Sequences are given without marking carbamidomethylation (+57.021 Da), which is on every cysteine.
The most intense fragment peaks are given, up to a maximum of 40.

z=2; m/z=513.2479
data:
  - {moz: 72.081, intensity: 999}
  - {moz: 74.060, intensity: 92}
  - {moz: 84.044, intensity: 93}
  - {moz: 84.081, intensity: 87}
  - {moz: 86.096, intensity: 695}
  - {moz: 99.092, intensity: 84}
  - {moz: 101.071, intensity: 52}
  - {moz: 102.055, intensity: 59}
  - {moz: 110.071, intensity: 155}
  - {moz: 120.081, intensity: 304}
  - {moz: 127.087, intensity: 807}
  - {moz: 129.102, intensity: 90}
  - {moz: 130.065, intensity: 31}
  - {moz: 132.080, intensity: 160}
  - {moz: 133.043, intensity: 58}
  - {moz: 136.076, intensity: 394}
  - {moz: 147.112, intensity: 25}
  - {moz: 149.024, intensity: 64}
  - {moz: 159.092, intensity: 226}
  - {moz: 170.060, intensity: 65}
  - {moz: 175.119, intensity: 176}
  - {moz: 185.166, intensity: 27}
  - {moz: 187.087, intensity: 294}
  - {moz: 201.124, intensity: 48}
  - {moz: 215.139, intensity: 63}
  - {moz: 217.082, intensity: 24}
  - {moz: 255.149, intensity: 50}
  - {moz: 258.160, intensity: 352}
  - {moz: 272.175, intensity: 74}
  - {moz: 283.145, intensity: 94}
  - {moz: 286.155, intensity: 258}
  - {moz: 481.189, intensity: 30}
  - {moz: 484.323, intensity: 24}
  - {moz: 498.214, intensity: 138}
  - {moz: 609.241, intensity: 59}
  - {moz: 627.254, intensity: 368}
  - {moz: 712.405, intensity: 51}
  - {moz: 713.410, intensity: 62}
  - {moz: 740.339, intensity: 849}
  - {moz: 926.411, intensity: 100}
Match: VWLECYR
Confidence in the match: 0.50
Runners-up: VWIECYR [0.50]
I/L variants: identical fragment masses.
Interpreted peaks under the best match: 175.119 y1 | 498.214 y3 | 627.254 y4 | 740.339 y5 | 926.411 y6 | 286.155 b2 | 481.189 y3-NH3 | 609.241 y4-H2O | 258.160 a2 | 72.081 imm V | 84.044 imm E-H2O | 86.096 imm L/I | 102.055 imm E | 133.043 imm C(cam) | 136.076 imm Y | 159.092 imm W

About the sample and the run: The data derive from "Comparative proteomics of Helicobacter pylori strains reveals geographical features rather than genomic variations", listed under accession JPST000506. Sample details: organism: Helicobacter pylori. Digested with trypsin.